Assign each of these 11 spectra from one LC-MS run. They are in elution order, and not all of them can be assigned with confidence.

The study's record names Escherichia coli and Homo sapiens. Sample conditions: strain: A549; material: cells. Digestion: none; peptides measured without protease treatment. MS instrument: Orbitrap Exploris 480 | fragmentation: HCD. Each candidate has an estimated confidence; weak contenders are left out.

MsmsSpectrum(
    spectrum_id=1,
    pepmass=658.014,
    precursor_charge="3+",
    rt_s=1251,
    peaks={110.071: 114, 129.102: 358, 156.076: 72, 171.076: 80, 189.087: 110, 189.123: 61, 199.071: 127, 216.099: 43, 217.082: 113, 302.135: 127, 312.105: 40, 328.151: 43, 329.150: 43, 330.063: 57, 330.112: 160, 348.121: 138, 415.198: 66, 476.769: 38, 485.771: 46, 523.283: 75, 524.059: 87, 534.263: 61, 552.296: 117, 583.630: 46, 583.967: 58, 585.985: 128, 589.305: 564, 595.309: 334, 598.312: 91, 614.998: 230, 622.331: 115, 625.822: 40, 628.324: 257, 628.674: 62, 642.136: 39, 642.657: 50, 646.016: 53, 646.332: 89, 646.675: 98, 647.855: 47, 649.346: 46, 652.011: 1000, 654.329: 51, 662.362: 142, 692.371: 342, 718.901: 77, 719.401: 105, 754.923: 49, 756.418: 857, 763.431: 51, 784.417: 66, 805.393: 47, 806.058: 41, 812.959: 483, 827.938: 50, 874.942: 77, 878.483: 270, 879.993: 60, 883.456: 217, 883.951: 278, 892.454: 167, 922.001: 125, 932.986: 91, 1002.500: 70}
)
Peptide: ESMIKKPRPTRAEGSDVA - fairly confident
Peaks accounted for: 652.011 (p-H2O^3), 756.418 (y14^2), 589.305 (b5), 812.959 (y15^2), 692.371 (y13^2), 883.951 (b16-NH3^2), 878.483 (y16^2), 628.324 (y12^2), 614.998 (y17^3), 883.456 (b16-H2O^2), 892.454 (b16^2), 330.112 (b3-H2O), 348.121 (b3), 585.985 (y16^3), 199.071 (b2-H2O), 302.135 (internal SDV), 922.001 (y17^2), 217.082 (b2), 189.087 (a2), 932.986 (b17-H2O^2), 1002.500 (y10), 189.123 (y2), 485.771 (b8^2), 476.769 (b8-H2O^2)

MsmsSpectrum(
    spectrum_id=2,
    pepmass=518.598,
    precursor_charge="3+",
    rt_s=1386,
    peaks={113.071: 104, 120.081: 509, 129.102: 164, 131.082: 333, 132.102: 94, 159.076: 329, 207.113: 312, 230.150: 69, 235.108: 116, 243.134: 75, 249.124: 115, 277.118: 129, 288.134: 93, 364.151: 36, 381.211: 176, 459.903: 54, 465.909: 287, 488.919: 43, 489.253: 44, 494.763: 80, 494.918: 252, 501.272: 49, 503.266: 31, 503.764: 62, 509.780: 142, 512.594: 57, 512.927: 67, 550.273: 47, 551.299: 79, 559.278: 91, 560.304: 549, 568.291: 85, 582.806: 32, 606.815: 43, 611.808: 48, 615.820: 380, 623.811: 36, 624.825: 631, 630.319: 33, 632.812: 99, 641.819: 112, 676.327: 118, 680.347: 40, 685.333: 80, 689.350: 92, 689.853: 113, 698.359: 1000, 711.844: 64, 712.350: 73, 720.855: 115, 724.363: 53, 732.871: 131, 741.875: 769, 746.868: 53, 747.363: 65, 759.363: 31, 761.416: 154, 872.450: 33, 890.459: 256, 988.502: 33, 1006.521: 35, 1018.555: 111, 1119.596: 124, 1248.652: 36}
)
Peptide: ASFETKESRKEEL - confident
Peaks accounted for: 698.359 (y11^2), 741.875 (y12^2), 624.825 (y10^2), 560.304 (y9^2), 120.081 (imm F), 615.820 (y10-H2O^2), 131.082 (a2), 159.076 (b2), 207.113 (internal SF-CO), 465.909 (y11^3), 890.459 (y7), 494.918 (y12^3), 381.211 (y6^2), 761.416 (y6), 509.780 (y8^2), 732.871 (y12-H2O^2), 277.118 (internal FE), 1119.596 (y9), 235.108 (internal SF), 249.124 (internal FE-CO), 689.853 (y11-H2O^2 M+1), 1018.555 (y8), 132.102 (y1), 288.134 (b3-H2O), 689.350 (y11-H2O^2), 551.299 (y9-H2O^2), 243.134 (y2-H2O), 712.350 (b12^2 M+1), 230.150 (internal TK), 512.927 (p-NH3^3), 711.844 (b12^2), 512.594 (p-H2O^3), 1248.652 (y10), 364.151 (internal SFE), 872.450 (y7-H2O), 582.806 (b10^2)

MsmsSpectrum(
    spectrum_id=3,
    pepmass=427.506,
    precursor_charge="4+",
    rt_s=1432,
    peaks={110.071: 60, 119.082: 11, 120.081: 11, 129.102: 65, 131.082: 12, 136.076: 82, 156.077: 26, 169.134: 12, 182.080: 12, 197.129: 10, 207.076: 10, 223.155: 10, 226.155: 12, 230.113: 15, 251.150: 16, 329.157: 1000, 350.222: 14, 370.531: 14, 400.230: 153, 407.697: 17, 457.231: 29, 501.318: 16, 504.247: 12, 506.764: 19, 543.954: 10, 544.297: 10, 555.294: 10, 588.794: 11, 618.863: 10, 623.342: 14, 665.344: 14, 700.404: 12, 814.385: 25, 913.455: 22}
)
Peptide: GTALKNGKVVTHGGRVL - tentative
Peaks accounted for: 110.071 (imm H), 501.318 (y5), 230.113 (b3), 131.082 (a2), 618.863 (y12^2)

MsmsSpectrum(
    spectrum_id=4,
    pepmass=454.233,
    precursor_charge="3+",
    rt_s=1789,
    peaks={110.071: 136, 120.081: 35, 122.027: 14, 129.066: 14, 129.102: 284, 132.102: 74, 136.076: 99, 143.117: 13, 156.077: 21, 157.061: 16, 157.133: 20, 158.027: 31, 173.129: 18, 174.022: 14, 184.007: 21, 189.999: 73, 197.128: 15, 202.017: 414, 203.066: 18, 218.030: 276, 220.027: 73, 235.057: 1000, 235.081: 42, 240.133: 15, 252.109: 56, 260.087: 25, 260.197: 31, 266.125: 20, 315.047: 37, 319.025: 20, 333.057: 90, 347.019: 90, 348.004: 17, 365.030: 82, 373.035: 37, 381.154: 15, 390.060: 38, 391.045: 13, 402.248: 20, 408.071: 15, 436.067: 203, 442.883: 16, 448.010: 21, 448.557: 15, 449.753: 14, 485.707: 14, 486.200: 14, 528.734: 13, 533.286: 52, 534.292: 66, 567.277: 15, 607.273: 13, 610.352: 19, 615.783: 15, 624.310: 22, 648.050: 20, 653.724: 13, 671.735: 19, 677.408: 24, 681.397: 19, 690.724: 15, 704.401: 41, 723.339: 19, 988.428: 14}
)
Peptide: NHEKYDNSLKI - fairly confident
Peaks accounted for: 110.071 (imm H), 136.076 (imm Y), 132.102 (y1), 252.109 (b2), 235.081 (b2-NH3), 260.197 (y2), 381.154 (b3), 448.557 (p-NH3^3), 485.707 (b8-H2O^2), 486.200 (b8-NH3^2)

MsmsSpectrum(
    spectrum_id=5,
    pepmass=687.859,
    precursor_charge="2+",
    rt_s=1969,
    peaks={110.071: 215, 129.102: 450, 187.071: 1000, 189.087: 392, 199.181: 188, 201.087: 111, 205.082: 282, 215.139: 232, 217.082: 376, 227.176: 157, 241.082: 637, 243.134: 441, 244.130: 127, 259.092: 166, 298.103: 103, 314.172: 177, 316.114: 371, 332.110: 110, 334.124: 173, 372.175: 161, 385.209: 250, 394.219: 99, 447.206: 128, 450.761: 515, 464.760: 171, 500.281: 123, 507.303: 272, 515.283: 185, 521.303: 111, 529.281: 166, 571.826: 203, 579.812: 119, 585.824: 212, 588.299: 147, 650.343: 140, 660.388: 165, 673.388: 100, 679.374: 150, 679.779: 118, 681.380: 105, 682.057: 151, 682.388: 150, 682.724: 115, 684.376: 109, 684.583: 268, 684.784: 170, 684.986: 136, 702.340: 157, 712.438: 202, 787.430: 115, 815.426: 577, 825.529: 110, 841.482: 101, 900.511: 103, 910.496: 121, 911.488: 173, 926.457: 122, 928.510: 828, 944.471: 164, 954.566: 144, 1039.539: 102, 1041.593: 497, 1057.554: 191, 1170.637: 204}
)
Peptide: SEDKKNIILEEG - confident
Peaks accounted for: 187.071 (y2-H2O), 928.510 (b8), 241.082 (internal EE-H2O), 815.426 (b7), 1041.593 (b9), 243.134 (internal LE), 189.087 (a2), 217.082 (b2), 316.114 (y3-H2O), 205.082 (y2), 215.139 (internal LE-CO), 585.824 (b10^2), 1170.637 (b10), 199.181 (internal II-CO), 911.488 (b8-NH3), 334.124 (y3), 464.760 (b8^2), 259.092 (internal EE), 372.175 (internal LEE), 227.176 (internal II), 702.340 (b6), 588.299 (b5), 650.343 (b11^2), 447.206 (y4), 244.130 (internal DK), 910.496 (b8-H2O), 787.430 (a7), 521.303 (b9^2), 332.110 (b3), 900.511 (a8)

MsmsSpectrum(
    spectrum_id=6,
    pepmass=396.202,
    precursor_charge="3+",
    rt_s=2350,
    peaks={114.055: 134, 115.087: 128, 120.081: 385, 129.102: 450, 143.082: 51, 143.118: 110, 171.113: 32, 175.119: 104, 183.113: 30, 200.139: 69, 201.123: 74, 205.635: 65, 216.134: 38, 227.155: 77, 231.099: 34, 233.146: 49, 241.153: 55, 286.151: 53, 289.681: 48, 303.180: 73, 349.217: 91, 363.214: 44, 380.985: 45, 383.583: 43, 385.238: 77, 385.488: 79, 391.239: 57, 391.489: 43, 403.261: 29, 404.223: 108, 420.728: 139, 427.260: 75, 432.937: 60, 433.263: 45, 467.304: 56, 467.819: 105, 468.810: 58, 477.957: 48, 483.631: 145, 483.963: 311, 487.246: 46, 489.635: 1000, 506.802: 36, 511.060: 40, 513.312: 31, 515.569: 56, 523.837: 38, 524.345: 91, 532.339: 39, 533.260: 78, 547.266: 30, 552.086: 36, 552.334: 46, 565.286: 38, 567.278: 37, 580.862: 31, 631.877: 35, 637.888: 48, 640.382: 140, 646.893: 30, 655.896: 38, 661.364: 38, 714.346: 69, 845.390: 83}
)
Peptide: AAAKMFSKAFD - fairly confident
Peaks accounted for: 120.081 (imm F), 115.087 (a2), 845.390 (y7), 714.346 (y6), 143.082 (b2), 487.246 (y8^2), 567.278 (y5)

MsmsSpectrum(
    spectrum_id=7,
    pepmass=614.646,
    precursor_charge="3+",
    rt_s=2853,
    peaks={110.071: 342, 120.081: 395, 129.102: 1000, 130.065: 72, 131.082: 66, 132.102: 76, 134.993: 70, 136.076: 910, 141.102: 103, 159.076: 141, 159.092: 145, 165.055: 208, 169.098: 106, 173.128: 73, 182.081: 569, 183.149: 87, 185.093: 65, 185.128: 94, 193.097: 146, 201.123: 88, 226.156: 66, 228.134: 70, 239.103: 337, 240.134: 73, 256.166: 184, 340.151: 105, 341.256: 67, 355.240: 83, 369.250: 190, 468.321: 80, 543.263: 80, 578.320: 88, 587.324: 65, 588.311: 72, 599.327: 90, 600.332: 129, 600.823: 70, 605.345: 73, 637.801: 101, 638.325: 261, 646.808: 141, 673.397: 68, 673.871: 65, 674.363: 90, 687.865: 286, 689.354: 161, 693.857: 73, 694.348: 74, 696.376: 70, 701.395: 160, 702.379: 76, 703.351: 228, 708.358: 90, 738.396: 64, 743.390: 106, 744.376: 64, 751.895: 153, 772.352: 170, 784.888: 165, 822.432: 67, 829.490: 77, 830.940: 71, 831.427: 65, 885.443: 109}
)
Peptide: SRDKTIKMWEVQTGY - confident
Peaks accounted for: 136.076 (imm Y), 182.081 (y1), 239.103 (y2), 687.865 (b11^2), 638.325 (b10^2), 701.395 (b6), 751.895 (b12^2), 159.092 (imm W), 340.151 (y3), 829.490 (b7), 588.311 (b5), 673.397 (a6)

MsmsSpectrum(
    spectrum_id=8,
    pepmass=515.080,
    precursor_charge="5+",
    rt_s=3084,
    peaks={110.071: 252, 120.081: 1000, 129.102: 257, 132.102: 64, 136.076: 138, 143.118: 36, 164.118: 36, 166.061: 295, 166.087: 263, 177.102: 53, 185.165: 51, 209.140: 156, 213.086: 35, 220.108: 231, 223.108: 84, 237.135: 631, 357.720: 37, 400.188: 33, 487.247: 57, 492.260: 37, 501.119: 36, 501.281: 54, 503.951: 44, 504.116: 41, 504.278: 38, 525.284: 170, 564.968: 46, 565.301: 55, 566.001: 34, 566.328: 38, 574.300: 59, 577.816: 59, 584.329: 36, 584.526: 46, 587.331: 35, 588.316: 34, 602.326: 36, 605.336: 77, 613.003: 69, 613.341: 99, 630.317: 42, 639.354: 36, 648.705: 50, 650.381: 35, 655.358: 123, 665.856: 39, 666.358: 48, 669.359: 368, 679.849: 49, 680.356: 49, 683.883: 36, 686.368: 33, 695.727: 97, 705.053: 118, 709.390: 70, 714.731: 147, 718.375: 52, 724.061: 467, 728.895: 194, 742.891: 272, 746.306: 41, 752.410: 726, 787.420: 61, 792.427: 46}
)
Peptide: VHPEYRPKRPANQFVPRLYGF - fairly confident
Peaks accounted for: 120.081 (imm F), 752.410 (y6), 237.135 (b2), 166.087 (y1), 110.071 (imm H), 525.284 (b13^3), 209.140 (a2), 136.076 (imm Y), 655.358 (y5), 223.108 (y2), 787.420 (b13^2), 504.278 (b8^2), 587.331 (internal PRLYG)

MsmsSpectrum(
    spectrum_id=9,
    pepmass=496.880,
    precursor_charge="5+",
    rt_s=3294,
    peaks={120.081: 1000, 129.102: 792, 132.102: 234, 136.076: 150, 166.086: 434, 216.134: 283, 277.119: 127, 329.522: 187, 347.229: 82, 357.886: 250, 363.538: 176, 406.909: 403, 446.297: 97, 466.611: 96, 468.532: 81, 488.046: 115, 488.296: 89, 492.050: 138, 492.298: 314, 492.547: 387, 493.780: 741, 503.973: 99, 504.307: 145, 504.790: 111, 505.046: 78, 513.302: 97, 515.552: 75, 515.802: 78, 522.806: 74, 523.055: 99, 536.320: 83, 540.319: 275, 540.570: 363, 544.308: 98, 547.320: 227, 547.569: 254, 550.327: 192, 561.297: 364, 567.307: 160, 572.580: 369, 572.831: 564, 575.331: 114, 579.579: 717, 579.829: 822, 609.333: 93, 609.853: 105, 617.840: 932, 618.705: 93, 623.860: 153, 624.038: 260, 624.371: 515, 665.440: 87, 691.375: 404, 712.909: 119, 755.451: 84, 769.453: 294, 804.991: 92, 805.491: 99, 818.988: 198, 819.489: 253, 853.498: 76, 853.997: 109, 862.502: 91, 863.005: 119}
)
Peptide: YRPIRKGDIFLVRGGMRAVEF - fairly confident
Peaks accounted for: 120.081 (imm F), 617.840 (y11^2), 493.780 (b8^2), 166.086 (y1), 691.375 (y12^2), 561.297 (y10^2), 550.327 (b9^2), 329.522 (b8^3), 623.860 (b10^2), 136.076 (imm Y), 277.119 (y2-H2O)

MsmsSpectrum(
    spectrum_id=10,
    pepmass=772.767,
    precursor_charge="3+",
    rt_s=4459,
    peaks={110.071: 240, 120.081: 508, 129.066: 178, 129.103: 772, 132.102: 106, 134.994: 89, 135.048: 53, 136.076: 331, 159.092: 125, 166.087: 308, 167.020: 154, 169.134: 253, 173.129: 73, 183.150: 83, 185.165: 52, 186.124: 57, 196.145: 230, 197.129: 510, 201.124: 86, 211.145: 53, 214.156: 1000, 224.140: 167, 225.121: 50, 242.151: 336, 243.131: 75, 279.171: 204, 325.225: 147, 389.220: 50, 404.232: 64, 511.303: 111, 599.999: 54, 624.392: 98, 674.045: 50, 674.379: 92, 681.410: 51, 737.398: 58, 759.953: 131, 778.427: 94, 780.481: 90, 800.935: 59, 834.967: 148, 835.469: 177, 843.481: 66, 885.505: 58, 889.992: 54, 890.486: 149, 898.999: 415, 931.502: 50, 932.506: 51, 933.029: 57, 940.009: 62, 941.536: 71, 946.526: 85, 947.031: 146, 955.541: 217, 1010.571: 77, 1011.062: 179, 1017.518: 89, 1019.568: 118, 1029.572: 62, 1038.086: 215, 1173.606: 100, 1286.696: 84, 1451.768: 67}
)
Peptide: QIPVKWIGVGKSRESMIQLF - fairly confident
Peaks accounted for: 214.156 (a2), 197.129 (internal PV), 120.081 (imm F), 898.999 (b16^2), 242.151 (b2), 166.087 (y1), 169.134 (internal PV-CO), 955.541 (b17^2), 1038.086 (y18^2), 279.171 (y2), 1011.062 (b18-NH3^2), 224.140 (b2-H2O), 890.486 (b16-NH3^2), 325.225 (internal PVK), 947.031 (b17-NH3^2), 159.092 (imm W), 1019.568 (b18^2), 511.303 (internal PVKW), 624.392 (internal PVKWI), 946.526 (b17-H2O^2), 183.150 (internal IP-CO), 1010.571 (b18-H2O^2), 1451.768 (y13), 1029.572 (y18-NH3^2), 186.124 (internal GK), 889.992 (b16-H2O^2), 211.145 (internal IP), 681.410 (internal PVKWIG), 225.121 (b2-NH3), 389.220 (y3-H2O), 931.502 (y16-NH3^2)

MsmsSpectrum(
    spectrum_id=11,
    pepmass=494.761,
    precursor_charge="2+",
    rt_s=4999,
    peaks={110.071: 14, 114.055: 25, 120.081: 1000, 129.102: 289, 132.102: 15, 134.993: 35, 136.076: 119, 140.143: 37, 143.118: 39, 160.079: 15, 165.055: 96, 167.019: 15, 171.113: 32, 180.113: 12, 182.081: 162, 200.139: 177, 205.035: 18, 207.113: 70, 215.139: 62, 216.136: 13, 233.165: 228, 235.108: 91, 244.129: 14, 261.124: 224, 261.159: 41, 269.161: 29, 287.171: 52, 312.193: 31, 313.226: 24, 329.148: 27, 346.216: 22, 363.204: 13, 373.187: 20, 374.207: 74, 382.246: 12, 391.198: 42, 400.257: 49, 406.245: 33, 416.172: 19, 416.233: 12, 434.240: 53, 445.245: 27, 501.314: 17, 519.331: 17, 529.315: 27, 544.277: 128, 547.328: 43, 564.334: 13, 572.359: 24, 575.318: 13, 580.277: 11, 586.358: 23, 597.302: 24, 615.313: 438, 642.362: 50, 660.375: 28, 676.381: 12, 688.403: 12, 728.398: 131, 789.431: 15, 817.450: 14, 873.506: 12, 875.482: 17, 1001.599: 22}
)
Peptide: (ac)-AFIAKSFY - confident
Peaks accounted for: 120.081 (imm F), 615.313 (y5), 233.165 (internal FI-CO), 261.124 (b2), 200.139 (internal AK), 182.081 (y1), 728.398 (y6), 544.277 (y4), 136.076 (imm Y), 235.108 (internal SF), 374.207 (b3), 207.113 (internal SF-CO), 434.240 (internal AKSF), 287.171 (b5^2), 642.362 (b6-H2O), 400.257 (internal IAKS), 261.159 (internal FI), 660.375 (b6), 329.148 (y2), 445.245 (b4), 114.055 (b1), 313.226 (internal IAK), 597.302 (y5-H2O), 346.216 (a3), 789.431 (b7-H2O), 363.204 (internal KSF), 216.136 (internal KS)